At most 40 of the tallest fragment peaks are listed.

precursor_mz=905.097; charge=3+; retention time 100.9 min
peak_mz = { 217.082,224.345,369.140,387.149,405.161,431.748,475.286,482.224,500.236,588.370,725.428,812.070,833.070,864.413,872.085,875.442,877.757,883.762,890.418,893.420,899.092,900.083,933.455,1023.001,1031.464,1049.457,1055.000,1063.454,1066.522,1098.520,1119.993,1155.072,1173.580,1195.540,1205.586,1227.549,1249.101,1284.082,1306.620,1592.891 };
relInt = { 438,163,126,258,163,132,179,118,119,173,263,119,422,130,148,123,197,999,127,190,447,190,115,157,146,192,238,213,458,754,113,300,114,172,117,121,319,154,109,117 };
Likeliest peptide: TDSTLSNEEEREELM[Oxidation]AHHISQIK
ID confidence: confident, 99%
Mods: oxidation on M15
Formula: C111H181N33O44S
Calculated monoisotopic mass: 2712.2661 Da
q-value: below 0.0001
Residues the ladder does not order: N7-E8, E9-A16, S20-Q21
Fragment assignments: p-CH4SO 3+ at 883.762, y18 2+ at 1098.520, y18-CH4SO 2+ at 1066.522, p-H2O 3+ at 899.092, b2 at 217.082, y21 3+ at 833.070, y21 2+ at 1249.101, y19 2+ at 1155.072, y6 at 725.428, b4-H2O at 387.149, y17 2+ at 1055.000, b18 2+ at 1063.454, y4 at 475.286, y5 at 588.370, b4 at 405.161, y17-CH4SO 2+ at 1023.001, b22 2+ at 1284.082, y7 2+ at 431.748, b21 2+ at 1227.549, b5-H2O at 500.236, y20 2+ at 1205.586, y15 2+ at 933.455, y20-CH4SO 2+ at 1173.580, b19 2+ at 1119.993, y22 2+ at 1306.620

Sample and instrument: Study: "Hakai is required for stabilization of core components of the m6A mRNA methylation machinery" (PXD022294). Species: Drosophila melanogaster. Conditions of this sample: strain: S2R+; material: cells; genotype: control knockdown (lacZ dsRNA). Proteins were cut into peptides with trypsin. Peptides were fragmented with HCD and the spectra were recorded on Q Exactive Plus.